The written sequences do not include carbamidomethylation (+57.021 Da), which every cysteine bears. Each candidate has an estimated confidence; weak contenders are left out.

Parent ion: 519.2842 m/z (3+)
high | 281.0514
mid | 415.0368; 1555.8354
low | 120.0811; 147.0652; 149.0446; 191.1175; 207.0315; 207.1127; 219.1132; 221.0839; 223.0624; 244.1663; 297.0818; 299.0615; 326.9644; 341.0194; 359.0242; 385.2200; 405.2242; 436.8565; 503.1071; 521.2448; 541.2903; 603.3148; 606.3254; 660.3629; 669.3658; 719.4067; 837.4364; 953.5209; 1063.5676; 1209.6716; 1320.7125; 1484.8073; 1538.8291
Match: AFQKQPHIFTNPK - 99%
Modified residues: none; Theoretical neutral mass: 1554.8307 Da
Peak labels:
ion	m/z
y2	244.1663
y5	606.3254
y6	719.4067
y8	953.5209
y9^2	541.2903
y10	1209.6716
y11^2	669.3658
y12	1484.8073
b2	219.1132
b5	603.3148
b7	837.4364
y9-H2O	1063.5676
y11-NH3	1320.7125
y11-H2O^2	660.3629
a2	191.1175
precursor	1555.8354
imm. F	120.0811

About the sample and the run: Recorded for this sample: organism: Schwanniomyces etchellsii; strain: CECT 11406; material: yeast cells. The digest was prepared with trypsin. For these measurements the instrument was TripleTOF 6600+.